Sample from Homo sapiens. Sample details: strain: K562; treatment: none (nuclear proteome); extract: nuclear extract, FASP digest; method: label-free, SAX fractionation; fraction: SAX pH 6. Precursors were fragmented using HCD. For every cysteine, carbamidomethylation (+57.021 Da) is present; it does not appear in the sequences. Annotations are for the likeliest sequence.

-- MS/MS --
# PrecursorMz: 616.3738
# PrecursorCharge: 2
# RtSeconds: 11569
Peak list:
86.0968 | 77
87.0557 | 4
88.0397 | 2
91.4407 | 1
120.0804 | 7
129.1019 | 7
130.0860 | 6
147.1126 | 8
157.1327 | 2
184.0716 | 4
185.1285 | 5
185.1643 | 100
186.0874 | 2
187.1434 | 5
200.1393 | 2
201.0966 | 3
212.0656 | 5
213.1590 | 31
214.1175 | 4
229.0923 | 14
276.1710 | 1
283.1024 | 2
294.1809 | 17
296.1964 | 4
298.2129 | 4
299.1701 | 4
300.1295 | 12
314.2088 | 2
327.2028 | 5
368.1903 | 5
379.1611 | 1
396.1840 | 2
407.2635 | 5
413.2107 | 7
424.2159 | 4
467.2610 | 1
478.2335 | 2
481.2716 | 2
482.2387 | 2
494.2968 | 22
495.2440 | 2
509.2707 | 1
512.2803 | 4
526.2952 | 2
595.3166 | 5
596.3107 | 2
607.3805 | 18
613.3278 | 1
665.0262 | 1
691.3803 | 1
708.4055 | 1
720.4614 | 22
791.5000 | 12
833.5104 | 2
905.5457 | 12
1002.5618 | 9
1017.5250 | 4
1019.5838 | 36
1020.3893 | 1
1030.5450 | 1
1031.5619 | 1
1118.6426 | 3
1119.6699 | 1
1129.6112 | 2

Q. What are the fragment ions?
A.
- y1 +K, 147.11
- y2 +F, 294.18
- y3 +I, 407.26
- y4 +S, 494.30
- y5 +L, 607.38
- y6 +L, 720.46
- y7 +A, 791.50
- y8 +N, 905.55
- y9 +N, 1019.58
- y10 +V, 1118.64
- b2 +LV, 213.16
- b3 +N, 327.20
- b5 +NA, 512.28
- y1-18, 129.10
- y1-17, 130.09
- y2-18, 276.17
- y9-17, 1002.56
- b4-17, 424.22
- a2, 185.16
- AL-28 internal, 157.13
- AL internal, 185.13
- NA internal, 186.09
- NN-28 internal, 201.10
- VN internal, 214.12
- NN internal, 229.09
- LLS-18 internal, 296.20
- ALL internal, 298.21
- NAL internal, 299.17
- NNA internal, 300.13
- LLS internal, 314.21
- NNAL internal, 413.21
- Imm-L/I, 86.10
- Imm-N, 87.06
- Imm-F, 120.08

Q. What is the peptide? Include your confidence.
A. LVNNALLSIFK
How sure: near certain, 99%
Runners-up: none close